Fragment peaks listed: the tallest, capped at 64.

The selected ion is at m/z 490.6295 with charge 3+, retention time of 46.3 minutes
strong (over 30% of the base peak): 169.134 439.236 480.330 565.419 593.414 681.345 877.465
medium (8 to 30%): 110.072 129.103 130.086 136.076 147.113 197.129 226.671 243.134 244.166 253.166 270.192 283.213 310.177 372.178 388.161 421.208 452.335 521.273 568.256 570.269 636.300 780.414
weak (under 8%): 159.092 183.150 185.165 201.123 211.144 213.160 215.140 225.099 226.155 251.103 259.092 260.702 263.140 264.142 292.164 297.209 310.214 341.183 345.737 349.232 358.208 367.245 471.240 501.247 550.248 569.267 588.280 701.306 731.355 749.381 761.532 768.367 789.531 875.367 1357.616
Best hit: LRPLIPVLEEYK (firm, 99%)
Modified residues: none | Molecular formula: C70H116N16O18 | Mass error: +0.9 ppm | Organism: Homo sapiens | Order not shown by the fragments: L1-R2
Peak assignments:
* 129.103 = y1-H2O
* 130.086 = y1-NH3
* 136.076 = imm Y
* 147.113 = y1
* 169.134 = int. PV-CO
* 183.150 = int. PL-CO
* 185.165 = int. VL-CO
* 197.129 = int. PV
* 211.144 = int. PL
* 213.160 = int. VL
* 215.140 = int. LE-CO
* 243.134 = int. LE
* 253.166 = b2-NH3
* 259.092 = int. EE
* 270.192 = b2
* 292.164 = y2-H2O
* 297.209 = b5²⁺
* 310.177 = y2
* 310.214 = int. IPV
* 345.737 = b6²⁺
* 349.232 = b3-H2O
* 367.245 = b3
* 372.178 = int. LEE
* 421.208 = y3-H2O
* 439.236 = y7²⁺
* 452.335 = a4
* 480.330 = b4
* 550.248 = y4-H2O
* 565.419 = a5
* 568.256 = y4
* 593.414 = b5
* 681.345 = y5
* 731.355 = int. PVLEEY
* 780.414 = y6
* 789.531 = b7
* 877.465 = y7
Another precursor seems to contribute: YSHISMLDYNPK (3+, m/z 489.90): y2 244.166, b2 251.103, y3 358.208, b3 388.161, b4 501.247, y4 521.273, b5 588.280, y5 636.300, y6 749.381

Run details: The material is from Homo sapiens. Note that fragmentation was by HCD.